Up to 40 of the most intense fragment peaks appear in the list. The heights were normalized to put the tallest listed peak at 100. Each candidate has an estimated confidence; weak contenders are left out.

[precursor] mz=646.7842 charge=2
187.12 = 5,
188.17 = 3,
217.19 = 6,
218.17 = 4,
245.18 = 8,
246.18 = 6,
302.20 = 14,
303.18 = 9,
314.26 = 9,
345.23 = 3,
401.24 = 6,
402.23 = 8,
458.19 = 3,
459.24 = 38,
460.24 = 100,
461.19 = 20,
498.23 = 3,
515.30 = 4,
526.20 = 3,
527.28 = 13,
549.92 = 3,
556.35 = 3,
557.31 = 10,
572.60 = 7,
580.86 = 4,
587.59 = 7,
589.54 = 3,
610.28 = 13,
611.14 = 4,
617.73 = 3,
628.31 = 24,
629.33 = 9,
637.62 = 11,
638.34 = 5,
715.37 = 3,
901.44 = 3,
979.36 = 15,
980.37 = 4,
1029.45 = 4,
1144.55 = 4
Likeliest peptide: IVTPSGC[Carbamidomethyl]GEQNM 90%
Mods: carbamidomethylation on C7
Chemical formula: C51H85N15O20S2
Precursor mass error: +0.1 ppm
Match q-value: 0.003
Protein match: Complement C3 (C3, P01024)
Location: 1004-1015
Organism: Homo sapiens
Cleavage: one end was not made by the enzyme
Stretches of unproven order: I1-T3, P4-S5, G6-C7, G8-E9, N11-M12
Annotated peaks: b3 (314.26), b5 (498.23), a6 (527.28), precursor-H2O++ (637.62), b7 (715.37), b9 (901.44), y9 (979.36), y9 isotope (980.37), b10 (1029.45)

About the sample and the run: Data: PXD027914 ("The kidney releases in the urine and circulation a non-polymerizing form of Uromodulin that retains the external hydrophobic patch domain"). Source species: Homo sapiens. Sample details: method: Orbitrap Fusion Lumos, chymotrypsin digest, CID. Proteins were digested with chymotrypsin. Peptides were fragmented with CID. Fragment m/z values are accurate only to about 0.5.